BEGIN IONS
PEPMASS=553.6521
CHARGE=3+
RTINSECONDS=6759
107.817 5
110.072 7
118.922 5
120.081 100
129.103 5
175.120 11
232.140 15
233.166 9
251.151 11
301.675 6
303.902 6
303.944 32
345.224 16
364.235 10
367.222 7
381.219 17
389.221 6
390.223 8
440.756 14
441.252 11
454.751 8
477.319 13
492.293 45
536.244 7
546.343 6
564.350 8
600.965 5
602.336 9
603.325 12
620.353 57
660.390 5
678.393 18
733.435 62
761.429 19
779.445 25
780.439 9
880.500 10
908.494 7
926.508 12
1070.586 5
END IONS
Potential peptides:
* HLLLSNTFLQFLGR: 0.99
Elemental formula: C78H123N21O19; Theoretical neutral mass: 1657.9304 Da; Taxon: Mus musculus; Precursor neutral mass: 1657.934 Da; Order taken from the database: H1-L2
Labelled peaks: 175.120 (y1 +R) | 232.140 (y2 +G) | 345.224 (y3 +L) | 492.293 (y4 +F) | 620.353 (y5 +Q) | 733.435 (y6 +L) | 367.222 (y6++) | 880.500 (y7 +F) | 440.756 (y7++) | 251.151 (b2 +HL) | 364.235 (b3 +L) | 477.319 (b4 +L) | 564.350 (b5 +S) | 678.393 (b6 +N) | 779.445 (b7 +T) | 390.223 (b7++) | 926.508 (b8 +F) | 603.325 (y5-NH3) | 546.343 (b5-H2O) | 660.390 (b6-H2O) | 381.219 (b7-H2O++) | 908.494 (b8-H2O) | 454.751 (b8-H2O++) | 389.221 (int FLQ) | 110.072 (immonium H) | 120.081 (immonium F)

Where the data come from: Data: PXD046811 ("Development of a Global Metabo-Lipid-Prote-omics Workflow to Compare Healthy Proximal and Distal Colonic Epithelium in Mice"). Organism(s): Mus musculus. The sample: genotype: wild type; health: healthy. Protein cleavage by trypsin. Fragmentation was carried out by HCD, with Q Exactive HF-X as the instrument.